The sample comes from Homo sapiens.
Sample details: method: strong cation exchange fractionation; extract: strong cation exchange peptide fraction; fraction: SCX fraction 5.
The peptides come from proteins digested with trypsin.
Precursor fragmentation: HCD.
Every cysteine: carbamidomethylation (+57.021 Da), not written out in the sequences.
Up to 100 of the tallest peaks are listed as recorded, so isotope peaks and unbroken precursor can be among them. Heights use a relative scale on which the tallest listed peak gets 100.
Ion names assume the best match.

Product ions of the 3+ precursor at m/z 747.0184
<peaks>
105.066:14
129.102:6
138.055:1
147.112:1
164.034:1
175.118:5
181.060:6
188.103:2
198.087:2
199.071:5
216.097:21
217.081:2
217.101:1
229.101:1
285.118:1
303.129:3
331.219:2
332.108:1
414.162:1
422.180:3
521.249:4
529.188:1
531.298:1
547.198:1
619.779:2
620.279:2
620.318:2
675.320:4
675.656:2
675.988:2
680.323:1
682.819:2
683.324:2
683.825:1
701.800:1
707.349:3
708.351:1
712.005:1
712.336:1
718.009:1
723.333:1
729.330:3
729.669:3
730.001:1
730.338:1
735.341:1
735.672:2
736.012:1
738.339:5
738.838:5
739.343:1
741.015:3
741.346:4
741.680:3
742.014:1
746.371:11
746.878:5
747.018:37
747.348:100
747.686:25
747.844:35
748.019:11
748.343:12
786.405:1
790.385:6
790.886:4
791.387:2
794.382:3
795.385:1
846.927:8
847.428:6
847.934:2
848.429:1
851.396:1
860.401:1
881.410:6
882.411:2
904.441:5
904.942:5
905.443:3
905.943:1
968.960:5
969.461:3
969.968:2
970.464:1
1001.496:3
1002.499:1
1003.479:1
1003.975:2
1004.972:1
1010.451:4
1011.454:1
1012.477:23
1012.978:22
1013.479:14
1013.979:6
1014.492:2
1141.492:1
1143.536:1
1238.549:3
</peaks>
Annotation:
- 175.118: y1
- 422.180: y3
- 521.249: y4
- 620.318: y5
- 707.349: y6
- 794.382: y7
- 881.410: y8
- 1010.451: y9
- 1141.492: y10
- 1238.549: y11
- 619.779: y11++
- 790.385: y14++
- 846.927: y15++
- 904.441: y16++
- 968.960: y17++
- 1012.477: y18++
- 675.320: y18+++
- 718.009: y19+++
- 216.097: b2
- 303.129: b3
- 547.198: b5
- 1001.496: b9
- 723.333: b13++
- 1003.479: y18-H2O++
- 1003.975: y18-NH3++
- 198.087: b2-H2O
- 199.071: b2-NH3
- 285.118: b3-H2O
- 414.162: b4-H2O
- 529.188: b5-H2O
- 851.396: b16-NH3++
- 188.103: a2
- 741.015: precursor-H2O+++
- 747.018: precursor+++
- 217.081: int(SE)
- 229.101: int(PM)
- 332.108: int(SED)
- 217.101: b2 iso1
- 620.279: y11++ iso1
- 675.656: y18+++ iso1
- 675.988: y18+++ iso2
- 708.351: y6 iso1
- 741.346: precursor-H2O+++ iso1
- 741.680: precursor-H2O+++ iso2
- 742.014: precursor-H2O+++ iso3
- 790.886: y14++ iso1
- 791.387: y14++ iso2
- 795.385: y7 iso1
- 847.428: y15++ iso1
- 847.934: y15++ iso2
- 848.429: y15++ iso3
- 882.411: y8 iso1
- 904.942: y16++ iso1
- 905.443: y16++ iso2
- 905.943: y16++ iso3
- 969.461: y17++ iso1
- 969.968: y17++ iso2
- 970.464: y17++ iso3
- 1002.499: b9 iso1
- 1011.454: y9 iso1
- 1012.978: y18++ iso1
- 1013.479: y18++ iso2
- 1013.979: y18++ iso3
Match: SQSEDLGRKPMESSSVVSCR
Match probability: 99%
Next best: -
Modified residues: only the fixed ones | Error: -1.6 ppm | Bonds covered: 16 of 19 | From protein: Cell division cycle-associated protein 2 (CDCA2, Q69YH5) | Precursor neutral mass: 2238.033 Da | Residues whose order the peaks leave open: G7-K9, S18-C19